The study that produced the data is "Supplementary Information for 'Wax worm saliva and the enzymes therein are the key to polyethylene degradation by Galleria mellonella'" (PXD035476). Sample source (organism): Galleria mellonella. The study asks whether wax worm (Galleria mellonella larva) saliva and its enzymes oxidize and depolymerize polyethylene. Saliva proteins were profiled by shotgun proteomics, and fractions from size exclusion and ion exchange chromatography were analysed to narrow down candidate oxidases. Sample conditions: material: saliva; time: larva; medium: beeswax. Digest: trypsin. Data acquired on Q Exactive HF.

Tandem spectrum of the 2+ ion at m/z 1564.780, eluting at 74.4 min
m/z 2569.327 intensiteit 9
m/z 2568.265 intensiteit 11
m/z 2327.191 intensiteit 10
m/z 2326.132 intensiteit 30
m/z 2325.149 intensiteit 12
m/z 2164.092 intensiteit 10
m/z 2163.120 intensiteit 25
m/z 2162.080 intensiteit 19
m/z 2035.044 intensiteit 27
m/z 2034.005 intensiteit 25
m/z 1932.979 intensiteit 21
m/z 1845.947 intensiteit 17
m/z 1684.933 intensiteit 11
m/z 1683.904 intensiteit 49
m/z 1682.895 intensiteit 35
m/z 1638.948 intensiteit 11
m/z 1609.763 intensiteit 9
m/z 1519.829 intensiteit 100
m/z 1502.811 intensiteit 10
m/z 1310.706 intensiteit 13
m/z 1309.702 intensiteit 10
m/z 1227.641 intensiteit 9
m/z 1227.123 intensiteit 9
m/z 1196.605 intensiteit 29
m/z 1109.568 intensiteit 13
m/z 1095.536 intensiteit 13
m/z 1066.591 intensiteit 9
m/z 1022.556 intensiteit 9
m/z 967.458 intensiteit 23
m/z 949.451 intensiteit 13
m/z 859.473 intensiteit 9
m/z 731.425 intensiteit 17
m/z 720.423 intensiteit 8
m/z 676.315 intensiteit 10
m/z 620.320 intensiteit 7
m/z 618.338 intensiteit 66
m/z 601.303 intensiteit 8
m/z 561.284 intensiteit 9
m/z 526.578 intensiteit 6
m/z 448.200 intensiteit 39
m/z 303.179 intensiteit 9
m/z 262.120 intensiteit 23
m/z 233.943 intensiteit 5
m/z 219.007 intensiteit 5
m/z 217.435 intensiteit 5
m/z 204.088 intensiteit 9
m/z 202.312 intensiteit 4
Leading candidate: FNWLDKYQTSYYPLLSSYQLPFAQR
Probability correct: 99%
Alternative assignments: -
Modifications: none
Chemical formula: C150H210N34O40
Intensity explained: 76%
Protein: Arylphorin (LOC113516268, Q24995)
Position in protein: 292-316
Organism: Galleria mellonella
Observed mass: 3127.545 Da
Order not fixed by the main ion series: F1-N2, T9-S10, P13-L14, P21-A23, Q24-R25
Assignments:
ion	m/z
y2	303.179
y5	618.338
y6	731.425
y7	859.473
y8	1022.556
y9	1109.568
y10	1196.605
y11	1309.702
y13	1519.829
y14	1682.895
y15	1845.947
y17	2034.005
y18	2162.080
y19	2325.149
y20++	1227.123
y21	2568.265
b2	262.120
b3	448.200
b4	561.284
b5	676.315
b7	967.458
b8	1095.536
b12	1609.763
b15	1932.979
y5-NH3	601.303
y13-NH3	1502.811
b7-H2O	949.451
y11 13C	1310.706
y14 13C	1683.904